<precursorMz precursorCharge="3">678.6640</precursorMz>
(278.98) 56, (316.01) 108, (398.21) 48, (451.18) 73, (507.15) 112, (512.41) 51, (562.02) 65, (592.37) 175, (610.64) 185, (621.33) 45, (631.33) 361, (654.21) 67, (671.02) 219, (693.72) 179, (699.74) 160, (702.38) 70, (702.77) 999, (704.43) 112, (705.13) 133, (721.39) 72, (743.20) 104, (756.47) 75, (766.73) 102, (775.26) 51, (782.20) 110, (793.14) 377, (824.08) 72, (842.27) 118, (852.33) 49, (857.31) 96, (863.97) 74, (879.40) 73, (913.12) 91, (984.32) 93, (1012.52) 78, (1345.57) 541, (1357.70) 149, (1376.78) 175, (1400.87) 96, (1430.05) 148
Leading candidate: GFFVPEHVVNGGYPLDMR (0.90)
Calculated monoisotopic mass: 2032.9829 Da | Precursor mass error: -6.3 ppm | Intensity explained: 41% | Backbone bonds with an ion: 6 of 17 | Protein match: sulfate adenylyltransferase (sat2, K0NRF4) | Residues: 264-281 | Precursor neutral mass: 2032.970 Da
Peaks accounted for: y(5) 631.33, y(12) 1357.70, y(15)++ 842.27, b(4) 451.18, b(9) 1012.52, b(9)++ 507.15, b(11)++ 592.37, b(13)++ 702.77, y(11)++ or y(16)+++ 610.64, b(13)-H2O++ or b(13)-NH3++ 693.72

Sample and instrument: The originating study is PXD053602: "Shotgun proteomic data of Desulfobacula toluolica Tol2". Organism(s): Desulfobacula toluolica Tol2. Recorded for this sample: strain: Tol2; material: cells. Proteins were cut into peptides with trypsin. The spectra were recorded on Bruker Daltonics amaZon series. The fragment scans are low resolution (about ±0.5 m/z).